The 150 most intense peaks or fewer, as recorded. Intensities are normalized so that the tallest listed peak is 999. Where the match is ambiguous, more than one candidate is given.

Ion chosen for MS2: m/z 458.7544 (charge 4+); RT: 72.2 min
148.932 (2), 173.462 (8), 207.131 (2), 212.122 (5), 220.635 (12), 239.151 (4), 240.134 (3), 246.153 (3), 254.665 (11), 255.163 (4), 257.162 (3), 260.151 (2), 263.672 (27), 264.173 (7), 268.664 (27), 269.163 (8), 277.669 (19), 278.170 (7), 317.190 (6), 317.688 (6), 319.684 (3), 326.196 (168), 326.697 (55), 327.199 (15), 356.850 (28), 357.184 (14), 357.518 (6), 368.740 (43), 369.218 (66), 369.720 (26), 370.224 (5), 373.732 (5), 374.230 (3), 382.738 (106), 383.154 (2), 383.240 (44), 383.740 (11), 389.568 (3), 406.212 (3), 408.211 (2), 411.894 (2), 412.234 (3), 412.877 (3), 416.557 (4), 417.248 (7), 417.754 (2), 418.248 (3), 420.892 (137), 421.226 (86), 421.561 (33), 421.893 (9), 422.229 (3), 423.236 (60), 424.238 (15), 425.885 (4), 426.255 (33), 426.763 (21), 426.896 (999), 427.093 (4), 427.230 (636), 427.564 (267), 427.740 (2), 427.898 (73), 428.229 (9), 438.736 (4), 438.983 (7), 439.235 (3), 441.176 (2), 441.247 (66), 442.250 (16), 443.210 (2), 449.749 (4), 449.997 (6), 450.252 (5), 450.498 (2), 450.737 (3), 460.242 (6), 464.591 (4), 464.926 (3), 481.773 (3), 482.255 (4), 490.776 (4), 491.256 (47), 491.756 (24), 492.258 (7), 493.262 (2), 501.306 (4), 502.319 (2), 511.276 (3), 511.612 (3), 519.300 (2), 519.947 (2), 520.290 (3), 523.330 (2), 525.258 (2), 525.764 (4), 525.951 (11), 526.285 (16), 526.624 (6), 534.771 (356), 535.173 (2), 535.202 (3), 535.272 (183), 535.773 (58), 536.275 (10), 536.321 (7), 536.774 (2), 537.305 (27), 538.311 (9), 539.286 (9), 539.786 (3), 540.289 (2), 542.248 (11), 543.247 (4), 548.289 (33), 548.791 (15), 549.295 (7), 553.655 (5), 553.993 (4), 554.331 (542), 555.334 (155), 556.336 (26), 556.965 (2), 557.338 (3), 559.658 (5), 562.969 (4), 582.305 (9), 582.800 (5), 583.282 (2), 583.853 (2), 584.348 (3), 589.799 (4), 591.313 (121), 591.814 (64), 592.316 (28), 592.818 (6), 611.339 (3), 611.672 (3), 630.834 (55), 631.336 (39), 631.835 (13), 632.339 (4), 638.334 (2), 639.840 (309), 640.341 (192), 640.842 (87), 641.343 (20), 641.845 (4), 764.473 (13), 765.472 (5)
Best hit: KQPSLPLSEDVHPSVAK, 90%
Calculated monoisotopic mass: 1830.9840 Da | Mass error: +2.5 ppm | Intensity explained: 90% | Cleavages seen: 10 of 16 | Protein: BAG family molecular chaperone regulator 5 (Bag5, Q8CI32) | Protein positions: 169-185 | Organism: Mus musculus | Stretches of unproven order: K1-Q2, P3-S4, P13-K17
Interpreted peaks:
212.122: b(4)-H2O²⁺
239.151: b(2)-H2O
240.134: b(2)-NH3
257.162: b(2)
268.664: b(5)-H2O²⁺
269.163: b(5)-H2O²⁺ M+1
277.669: b(5)²⁺
278.170: b(5)²⁺ M+1
317.190: b(6)-H2O²⁺
319.684: y(6)²⁺
326.196: b(6)²⁺
326.697: b(6)²⁺ M+1
327.199: b(6)²⁺ M+2
356.850: y(10)³⁺
357.184: y(10)³⁺ M+1
357.518: y(10)³⁺ M+2
369.218: y(7)²⁺
369.720: y(7)²⁺ M+1
370.224: y(7)²⁺ M+2
373.732: b(7)-H2O²⁺
374.230: b(7)-H2O²⁺ M+1
382.738: b(7)²⁺
383.240: b(7)²⁺ M+1
383.740: b(7)²⁺ M+2
417.248: b(8)-H2O²⁺
417.754: b(8)-H2O²⁺ M+1
423.236: b(4)-H2O
424.238: b(4)-H2O M+1
426.255: b(8)²⁺
426.896: y(12)³⁺
427.230: y(12)³⁺ M+1
427.564: y(12)³⁺ M+2
427.898: y(12)³⁺ M+3
441.247: b(4)
442.250: b(4) M+1
464.591: y(13)³⁺
464.926: y(13)³⁺ M+1
481.773: b(9)-H2O²⁺
490.776: b(9)²⁺
491.256: y(9)²⁺
491.756: y(9)²⁺ M+1
492.258: y(9)²⁺ M+2
501.306: y(5)
525.764: y(10)-H2O²⁺
525.951: y(15)³⁺
526.285: y(15)³⁺ M+1
526.624: y(15)³⁺ M+2
534.771: y(10)²⁺
535.272: y(10)²⁺ M+1
535.773: y(10)²⁺ M+2
536.275: y(10)²⁺ M+3
536.321: b(5)-H2O
537.305: b(5)-NH3
538.311: b(5)-NH3 M+1
539.286: b(10)-H2O²⁺
539.786: b(10)-H2O²⁺ M+1
540.289: b(10)-H2O²⁺ M+2
542.248: internal PLSED
543.247: internal PLSED M+1
548.289: b(10)²⁺
548.791: b(10)²⁺ M+1
549.295: b(10)²⁺ M+2
554.331: b(5)
555.334: b(5) M+1
556.336: b(5) M+2
557.338: b(5) M+3
582.305: y(11)-H2O²⁺
582.800: y(11)-NH3²⁺
591.313: y(11)²⁺
591.814: y(11)²⁺ M+1
592.316: y(11)²⁺ M+2
592.818: y(11)²⁺ M+3
611.339: prec³⁺
611.672: prec³⁺ M+1
630.834: y(12)-H2O²⁺
631.336: y(12)-H2O²⁺ M+1
631.835: y(12)-H2O²⁺ M+2
632.339: y(12)-H2O²⁺ M+3
639.840: y(12)²⁺
640.341: y(12)²⁺ M+1
640.842: y(12)²⁺ M+2
641.343: y(12)²⁺ M+3
764.473: b(7)
765.472: b(7) M+1

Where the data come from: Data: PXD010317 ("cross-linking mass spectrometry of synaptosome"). Species: Mus musculus. For digestion, trypsin was used. Which instrument and fragmentation? LTQ Orbitrap Elite and CID.